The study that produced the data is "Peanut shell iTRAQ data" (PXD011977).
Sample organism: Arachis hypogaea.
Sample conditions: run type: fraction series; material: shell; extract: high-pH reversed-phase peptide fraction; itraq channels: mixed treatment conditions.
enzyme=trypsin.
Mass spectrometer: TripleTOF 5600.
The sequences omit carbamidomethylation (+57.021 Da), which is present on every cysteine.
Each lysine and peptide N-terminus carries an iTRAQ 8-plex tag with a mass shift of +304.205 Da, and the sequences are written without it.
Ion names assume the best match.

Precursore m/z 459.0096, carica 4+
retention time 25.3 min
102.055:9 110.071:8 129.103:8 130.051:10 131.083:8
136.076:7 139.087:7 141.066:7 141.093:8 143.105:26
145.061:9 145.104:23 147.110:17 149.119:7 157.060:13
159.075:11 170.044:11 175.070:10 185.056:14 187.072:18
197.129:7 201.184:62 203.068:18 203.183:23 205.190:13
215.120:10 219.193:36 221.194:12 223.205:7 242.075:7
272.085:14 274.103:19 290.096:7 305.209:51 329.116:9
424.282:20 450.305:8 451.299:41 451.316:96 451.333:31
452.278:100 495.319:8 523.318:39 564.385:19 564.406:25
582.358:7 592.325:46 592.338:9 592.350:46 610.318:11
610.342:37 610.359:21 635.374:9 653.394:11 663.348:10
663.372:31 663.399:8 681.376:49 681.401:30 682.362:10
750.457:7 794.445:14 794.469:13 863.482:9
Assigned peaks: 451.316 = y1 +K; 564.406 = y2 +I; 750.457 = y4 +GE; 452.278 = b1 +F; 523.318 = b2 +A; 610.342 = b3 +S; 681.376 = b4 +A; 794.469 = b5 +I; 682.362 = y11-18(2+); 592.338 = b3-18; 663.372 = b4-18; 863.482 = b6-18; 424.282 = a1; 495.319 = a2; 582.358 = a3; 653.394 = a4; 272.085 = internal SDS-18; 274.103 = internal SGE; 290.096 = internal SDS; 102.055 = imm E; 305.209 = whole tag
Best candidate: FASAISDSGEIK - 99%
Elemental formula: C67[13C]14H133N19[15N]2O26
Error: -2.6 ppm
Explained intensity: 44%
Bond coverage: 8 of 11
Measured neutral mass: 1832.009 Da
Order not shown by the fragments: S6-S8, G9-E10